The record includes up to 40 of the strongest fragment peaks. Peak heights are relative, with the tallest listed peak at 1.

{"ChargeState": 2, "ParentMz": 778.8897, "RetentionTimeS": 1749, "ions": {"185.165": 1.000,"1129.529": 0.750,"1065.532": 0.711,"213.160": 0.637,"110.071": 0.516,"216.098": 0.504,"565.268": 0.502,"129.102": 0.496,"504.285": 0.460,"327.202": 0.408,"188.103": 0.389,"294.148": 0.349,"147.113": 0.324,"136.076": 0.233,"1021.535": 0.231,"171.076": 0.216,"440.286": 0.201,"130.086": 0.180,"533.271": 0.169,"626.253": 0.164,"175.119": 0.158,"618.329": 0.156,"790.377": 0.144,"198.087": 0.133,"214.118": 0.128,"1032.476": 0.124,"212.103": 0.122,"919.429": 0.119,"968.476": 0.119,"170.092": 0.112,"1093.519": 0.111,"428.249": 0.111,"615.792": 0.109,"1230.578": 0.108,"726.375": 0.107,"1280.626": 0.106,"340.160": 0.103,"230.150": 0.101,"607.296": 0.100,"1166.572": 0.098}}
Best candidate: LVNTPNQD[Carbamidomethyl]NPLM[Oxidation]K, good, 90%
Molecular formula: C65H109N19O23S; Precursor mass error: -1.0 ppm; Intensity explained: 83%; Cleavages seen: 9 of 12; Measured neutral mass: 1555.765 Da; Residues the ladder does not order: L1-V2, N6-Q7, P10-L11
Peak assignments: 129.10 y1-H2O; 130.09 y1-NH3; 147.11 y1; 185.17 a2; 188.10 internal NT-CO; 198.09 internal NT-H2O; 212.10 internal PN; 213.16 b2; 214.12 internal VN; 216.10 internal NT; 230.15 y2-CH4SO; 294.15 y2; 327.20 b3; 340.16 internal PNQ; 428.25 b4; 440.29 y4-CH4SO; 504.29 y4; 533.27 y9-CH4SO^2+; 565.27 y9^2+; 615.79 y10^2+; 618.33 y5; 626.25 internal PNQD[Carbamidomethyl]N; 726.38 y6-CH4SO; 790.38 y6; 968.48 y8-CH4SO; 1032.48 y8; 1065.53 y9-CH4SO; 1129.53 y9; 1166.57 y10-CH4SO; 1230.58 y10; 1280.63 y11-CH4SO

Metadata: Sample: Phaeodactylum tricornutum. Conditions of this sample: material: cells. Peptides were generated by digestion with trypsin. Data acquired on Q Exactive Plus.